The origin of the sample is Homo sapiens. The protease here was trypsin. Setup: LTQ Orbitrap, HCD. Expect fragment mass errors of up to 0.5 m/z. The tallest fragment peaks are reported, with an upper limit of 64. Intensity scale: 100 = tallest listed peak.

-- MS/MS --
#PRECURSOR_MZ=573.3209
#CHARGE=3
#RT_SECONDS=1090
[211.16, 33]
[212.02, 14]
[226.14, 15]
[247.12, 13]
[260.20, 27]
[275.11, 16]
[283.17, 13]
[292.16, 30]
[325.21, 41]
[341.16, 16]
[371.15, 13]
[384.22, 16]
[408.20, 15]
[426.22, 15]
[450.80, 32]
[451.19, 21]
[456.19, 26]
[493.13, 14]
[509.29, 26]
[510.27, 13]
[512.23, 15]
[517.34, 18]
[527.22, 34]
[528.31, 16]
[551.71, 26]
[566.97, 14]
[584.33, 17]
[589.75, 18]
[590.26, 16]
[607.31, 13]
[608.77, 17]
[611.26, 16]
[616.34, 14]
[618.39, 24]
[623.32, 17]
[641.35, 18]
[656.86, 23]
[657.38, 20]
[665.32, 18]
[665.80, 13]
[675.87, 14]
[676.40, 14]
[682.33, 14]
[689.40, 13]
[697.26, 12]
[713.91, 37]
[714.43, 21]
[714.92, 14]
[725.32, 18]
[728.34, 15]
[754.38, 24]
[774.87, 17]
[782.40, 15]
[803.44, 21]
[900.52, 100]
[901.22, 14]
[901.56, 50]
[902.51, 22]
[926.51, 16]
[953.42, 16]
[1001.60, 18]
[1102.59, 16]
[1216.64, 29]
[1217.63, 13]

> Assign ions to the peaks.
260.20  y2 +IK
517.34  y4 +KE
618.39  y5 +T
689.40  y6 +A
803.44  y7 +N
900.52  y8 +P
450.80  y8++
1001.60  y9 +T
1102.59  y10 +T
1216.64  y11 +N
608.77  y11++
713.91  y13++ +PL
292.16  b2 +YK
616.34  b5 +PLN
275.11  b2-NH3
371.15  b3-H2O or y3-H2O
665.32  b12++ or y12++
1217.63  y11 M+1

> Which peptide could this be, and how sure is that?
1) YKPLNTTPNATKEIK [confident]

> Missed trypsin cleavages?
1: after K12.

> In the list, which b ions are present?
b2 and b5.

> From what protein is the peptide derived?
Serine/threonine-protein phosphatase 1 regulatory subunit 10 (PPP1R10, Q96QC0), residues 263 to 277.